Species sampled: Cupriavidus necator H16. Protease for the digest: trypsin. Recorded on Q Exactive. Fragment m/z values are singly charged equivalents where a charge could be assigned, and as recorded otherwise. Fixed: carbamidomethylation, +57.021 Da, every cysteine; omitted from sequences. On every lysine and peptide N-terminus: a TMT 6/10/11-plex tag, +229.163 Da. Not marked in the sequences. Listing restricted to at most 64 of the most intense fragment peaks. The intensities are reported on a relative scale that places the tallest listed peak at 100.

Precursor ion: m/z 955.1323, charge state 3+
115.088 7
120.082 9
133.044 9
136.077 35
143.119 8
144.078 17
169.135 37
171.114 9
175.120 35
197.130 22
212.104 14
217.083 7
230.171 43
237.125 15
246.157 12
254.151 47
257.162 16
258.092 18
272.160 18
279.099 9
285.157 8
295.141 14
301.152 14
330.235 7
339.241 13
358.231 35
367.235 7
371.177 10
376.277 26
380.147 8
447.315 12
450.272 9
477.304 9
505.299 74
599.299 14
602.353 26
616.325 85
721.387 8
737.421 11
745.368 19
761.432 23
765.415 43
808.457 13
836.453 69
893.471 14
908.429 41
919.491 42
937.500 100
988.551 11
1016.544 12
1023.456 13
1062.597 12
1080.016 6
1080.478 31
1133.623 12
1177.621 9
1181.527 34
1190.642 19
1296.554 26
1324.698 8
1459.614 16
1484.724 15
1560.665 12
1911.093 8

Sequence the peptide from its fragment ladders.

In neutral form, the 3+ precursor at m/z 955.1323 has a mass of 2862.375 Da.

Stepping through the y ions from the C-terminus, beginning from water plus a proton (19.018):
y1 175.120: +156.102 = R
y2 246.157: +71.037 = A
y? 616.325: +370.168 = a gap, left open
y? 745.368: +129.043 = E
y? 908.429: +163.061 = Y
y? 1023.456: +115.027 = D
y? 1080.478: +57.022 = G
y? 1181.527: +101.049 = T
y? 1296.554: +115.027 = D
y? 1459.614: +163.060 = Y
y? 1560.665: +101.051 = T
Intact peptide (MH+) less the final y ion: 1302.72 = a gap, left open

Reading from the N-terminal end, the b series starts at a proton (1.007):
b1 358.231: +357.224 = Q with the terminal +229.16
b2 505.299: +147.068 = F
b3 602.353: +97.054 = P
b4 765.415: +163.062 = Y
b5 836.453: +71.038 = A
b6 937.500: +101.047 = T
b8 1133.623: +196.123 = maybe P + V; order not shown
b9 1190.642: +57.019 = G

The complement of y 1560.665 lies 113.08 from b 1190.642: L/I

These steps get as far as QFPYAT{196.123}GLTYDTGDYE{370.168}AR, leaving the gaps open. Read L as L or I.

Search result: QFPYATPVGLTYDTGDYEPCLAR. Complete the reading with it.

Gap 196.123 -> PV (196.121)
Gap 370.168 -> PC[Carbamidomethyl]L (370.167)
Total: 2862.374 Da calculated, 2862.375 Da from the precursor.

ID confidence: 99%
Explained peaks:
120.082 F immonium
133.044 C(cam) immonium
136.077 Y immonium
143.119 internal GL-CO
169.135 internal PV-CO
171.114 internal GL
175.120 y1
197.130 internal PV
217.083 internal DT
230.171 whole tag
246.157 y2
254.151 internal PVG
258.092 internal PC
272.160 internal GLT
279.099 internal YD
330.235 a1
358.231 b1
367.235 internal PVGL
371.177 internal PCL
380.147 internal TYD
477.304 a2
505.299 b2
599.299 y5-NH3
602.353 b3
616.325 y5
737.421 a4
745.368 y6
765.415 b4
808.457 a5
836.453 b5
908.429 y7
919.491 b6-H2O
937.500 b6
1016.544 b7-H2O
1023.456 y8
1080.478 y9
1133.623 b8
1181.527 y10
1190.642 b9
1296.554 y11
1459.614 y12
1560.665 y13